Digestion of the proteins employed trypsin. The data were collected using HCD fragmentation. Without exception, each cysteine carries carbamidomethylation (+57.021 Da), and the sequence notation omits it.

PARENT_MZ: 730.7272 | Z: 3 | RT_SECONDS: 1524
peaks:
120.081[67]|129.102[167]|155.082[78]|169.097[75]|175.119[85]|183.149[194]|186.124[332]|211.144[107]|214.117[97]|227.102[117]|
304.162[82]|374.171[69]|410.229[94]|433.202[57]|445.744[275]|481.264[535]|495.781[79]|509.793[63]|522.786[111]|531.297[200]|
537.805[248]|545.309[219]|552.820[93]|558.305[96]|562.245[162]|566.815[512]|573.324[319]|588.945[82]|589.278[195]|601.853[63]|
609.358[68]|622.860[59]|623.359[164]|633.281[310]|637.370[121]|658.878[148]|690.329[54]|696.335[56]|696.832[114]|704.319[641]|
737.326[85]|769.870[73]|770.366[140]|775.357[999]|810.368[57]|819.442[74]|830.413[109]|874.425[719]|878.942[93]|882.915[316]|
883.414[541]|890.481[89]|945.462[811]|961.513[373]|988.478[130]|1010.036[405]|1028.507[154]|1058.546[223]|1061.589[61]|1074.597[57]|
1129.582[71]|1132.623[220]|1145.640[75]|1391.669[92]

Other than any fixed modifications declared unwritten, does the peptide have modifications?
Yes, list carbamylation on the N-terminus.

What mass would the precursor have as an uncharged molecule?
Computed: 2189.160 Da. Method: (m/z − 1.00728) × 3.

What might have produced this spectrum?
[+43.0058]-KPPARPSAAAAAIAVAAAEEER - 99%

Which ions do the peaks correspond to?
175.119 y1 +R; 304.162 y2 +E; 433.202 y3 +E; 562.245 y4 +E; 633.281 y5 +A; 704.319 y6 +A; 775.357 y7 +A; 874.425 y8 +V; 945.462 y9 +A; 1058.546 y10 +I; 1129.582 y11 +A; 961.513 y20++; 1010.036 y21++ +P; 495.781 b10++; 1061.589 b11 +A; 531.297 b11++; 1132.623 b12 +A; 566.815 b12++; 623.359 b13++ +I; 658.878 b14++ +A; 522.786 b11-NH3++; 558.305 b12-NH3++; 169.097 internal PA; 214.117 internal AAA

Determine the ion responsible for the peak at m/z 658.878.
The ion observed at m/z 658.878 is b14++. It represents the first 14 residues (KPPARPSAAAAAIA), charge 2+.